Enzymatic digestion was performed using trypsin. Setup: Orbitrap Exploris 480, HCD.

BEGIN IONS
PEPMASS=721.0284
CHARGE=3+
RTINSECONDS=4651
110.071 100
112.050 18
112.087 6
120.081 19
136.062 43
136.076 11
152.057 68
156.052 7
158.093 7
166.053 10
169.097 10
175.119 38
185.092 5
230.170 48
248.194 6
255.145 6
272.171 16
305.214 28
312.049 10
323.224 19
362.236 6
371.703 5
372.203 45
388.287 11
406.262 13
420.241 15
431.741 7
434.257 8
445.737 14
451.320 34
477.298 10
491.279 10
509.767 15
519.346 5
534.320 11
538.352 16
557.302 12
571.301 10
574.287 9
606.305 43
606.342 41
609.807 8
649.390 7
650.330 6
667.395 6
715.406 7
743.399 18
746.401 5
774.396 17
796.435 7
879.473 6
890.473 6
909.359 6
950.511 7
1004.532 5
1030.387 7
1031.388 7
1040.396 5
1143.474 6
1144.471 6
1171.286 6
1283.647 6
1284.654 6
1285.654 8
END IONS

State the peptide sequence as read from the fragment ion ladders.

The precursor has m/z 721.0284 and charge 3+, which gives a neutral mass of 2160.063 Da.

Take water plus a proton (19.018) as the start and read the y series from the C-terminus:
y1 451.320: +432.302 = K(+304.21)
y2 538.352: +87.032 = S
y3 667.395: +129.043 = E
y4 796.435: +129.040 = E
Delta mass, final y ion to intact peptide (MH+): 1364.64 = a gap, not read here

b ions: N-terminus first, starting mass one proton (1.007):
b1 406.262: +405.255 = T with the terminal +304.21
b2 477.298: +71.036 = A
b3 606.342: +129.044 = E
b4 743.399: +137.057 = H
b5 890.473: +147.074 = F

From b 890.473, y 796.435 and the neutral mass: 475.17 = a gap, not read here

So far the sequence reads (+304.21)-TAEHF[gap 475.17]EESK(+304.21), with masses in place of the unread parts.

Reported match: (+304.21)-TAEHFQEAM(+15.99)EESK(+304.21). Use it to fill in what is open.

QEAM(+15.99) weighs 475.174, for the gap of 475.17.
Its calculated mass is 2160.065 Da, and the precursor gives 2160.063.

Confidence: confident, 99%
Fragment matches:
110.071	H immonium
372.203	b4++
606.342	b3
451.320	y1
305.214	intact tag
120.081	F immonium
743.399	b4
538.352	y2
509.767	b6++
445.737	b5++
406.262	b1
477.298	b2
574.287	b7++
609.807	b8++
950.511	y6-CH4SO
796.435	y4
715.406	a4
649.390	y3-H2O
667.395	y3
879.473	y5-CH4SO
890.473	b5